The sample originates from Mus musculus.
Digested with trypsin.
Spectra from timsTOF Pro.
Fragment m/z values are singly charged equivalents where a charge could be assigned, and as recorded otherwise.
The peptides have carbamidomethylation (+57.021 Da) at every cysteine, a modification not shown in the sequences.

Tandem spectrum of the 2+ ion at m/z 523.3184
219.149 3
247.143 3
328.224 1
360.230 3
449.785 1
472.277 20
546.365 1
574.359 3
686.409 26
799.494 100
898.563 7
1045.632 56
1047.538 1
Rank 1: FVIK[hydroxyisobutyryl]PIDK
Confidence in the match: 90%
Molecular formula: C51H84N10O13
Cleavages seen: 4 of 7
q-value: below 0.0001
Precursor neutral mass: 1044.622 Da
Order not fixed by the main ion series: P5-K8
Matched peaks: a2 at 219.149 | b2 at 247.143 | int IK[hydroxyisobutyryl] at 328.224 | b3 at 360.230 | y7++ at 449.785 | y4 at 472.277 | a4 at 546.365 | b4 at 574.359 | y5 at 686.409 | y6 at 799.494 | y7 at 898.563 | precursor at 1045.632